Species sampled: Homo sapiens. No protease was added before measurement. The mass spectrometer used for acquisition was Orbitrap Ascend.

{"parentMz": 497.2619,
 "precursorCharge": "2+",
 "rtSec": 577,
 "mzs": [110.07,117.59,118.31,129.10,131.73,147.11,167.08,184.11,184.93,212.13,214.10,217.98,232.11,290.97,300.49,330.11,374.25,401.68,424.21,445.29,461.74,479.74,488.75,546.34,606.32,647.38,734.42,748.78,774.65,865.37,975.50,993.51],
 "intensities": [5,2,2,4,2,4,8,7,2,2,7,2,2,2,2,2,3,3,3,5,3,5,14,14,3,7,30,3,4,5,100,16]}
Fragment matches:
147.11 → y1 +K
374.25 → y3 +RA
445.29 → y4 +A
546.34 → y5 +T
647.38 → y6 +T
734.42 → y7 +S
424.21 → b8^2
129.10 → y1-H2O
330.11 → b3-NH3
232.11 → a2
488.75 → precursor-NH3^2
993.51 → precursor
Candidates:
#1 QMSTTARAK: 99%
PTMs: none
Monoisotopic mass: 992.5073 Da
Mass error: +1.9 ppm
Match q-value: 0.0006
Source protein: Junction plakoglobin (JUP, P14923)
Observed mass: 992.509 Da
Residues the ladder does not order: Q1-M2, R7-A8